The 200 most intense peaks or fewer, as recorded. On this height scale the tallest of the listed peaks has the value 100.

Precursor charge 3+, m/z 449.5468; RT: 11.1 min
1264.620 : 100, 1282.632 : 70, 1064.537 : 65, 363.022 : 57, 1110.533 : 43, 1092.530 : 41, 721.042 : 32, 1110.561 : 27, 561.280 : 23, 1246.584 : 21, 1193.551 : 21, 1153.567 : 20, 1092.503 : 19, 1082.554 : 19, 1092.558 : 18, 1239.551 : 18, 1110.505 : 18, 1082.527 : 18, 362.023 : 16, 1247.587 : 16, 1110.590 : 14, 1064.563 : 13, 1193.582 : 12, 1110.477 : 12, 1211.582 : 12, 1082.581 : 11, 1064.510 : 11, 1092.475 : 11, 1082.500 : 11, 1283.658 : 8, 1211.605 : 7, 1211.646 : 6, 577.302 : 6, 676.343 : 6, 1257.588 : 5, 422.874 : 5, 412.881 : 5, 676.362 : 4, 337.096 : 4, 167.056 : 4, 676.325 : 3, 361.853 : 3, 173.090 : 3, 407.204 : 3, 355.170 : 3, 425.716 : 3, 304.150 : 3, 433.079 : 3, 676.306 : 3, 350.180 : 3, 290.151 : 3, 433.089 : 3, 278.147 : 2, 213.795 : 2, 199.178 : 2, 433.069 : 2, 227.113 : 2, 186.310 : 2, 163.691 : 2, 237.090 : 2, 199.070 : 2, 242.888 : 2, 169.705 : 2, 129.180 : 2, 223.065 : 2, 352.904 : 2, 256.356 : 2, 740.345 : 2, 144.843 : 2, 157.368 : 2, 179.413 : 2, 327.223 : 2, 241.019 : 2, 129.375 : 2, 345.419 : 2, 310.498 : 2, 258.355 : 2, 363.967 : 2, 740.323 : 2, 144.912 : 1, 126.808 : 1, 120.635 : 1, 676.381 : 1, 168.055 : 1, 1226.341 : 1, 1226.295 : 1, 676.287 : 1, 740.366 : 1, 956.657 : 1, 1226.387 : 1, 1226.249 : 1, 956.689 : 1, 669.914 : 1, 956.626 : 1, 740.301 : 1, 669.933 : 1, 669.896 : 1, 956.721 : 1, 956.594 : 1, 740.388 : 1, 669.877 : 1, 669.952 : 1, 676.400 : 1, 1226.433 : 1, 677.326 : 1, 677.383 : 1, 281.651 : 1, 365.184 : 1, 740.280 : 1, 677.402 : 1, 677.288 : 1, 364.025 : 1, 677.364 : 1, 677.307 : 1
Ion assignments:
| m/z | ion |
|---|---|
| 173.090 | y2-CH4SO |
| 199.070 | b2-H2O |
| 237.090 | y2 |
| 304.150 | b5 2+ |
| 355.170 | b3-H2O |
| 425.716 | b7 2+ |
| 676.325 | b6-H2O |
| 676.343 | y6-CH4SO |
| 740.345 | y6 |
| 1092.530 | b9-H2O |
| 1110.533 | b9 |
| 1193.582 | b10-CH4SO |
| 1239.551 | b10-H2O |
| 1257.588 | b10 |
Peptide matches:
- ESRPHSRPYM[Oxidation]A, 30%
- something unlisted, 70%
Measured neutral mass: 1345.619 Da

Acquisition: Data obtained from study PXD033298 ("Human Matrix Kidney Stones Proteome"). The origin of the sample is Homo sapiens. Digestion: trypsin. Acquisition instrument: Orbitrap Fusion.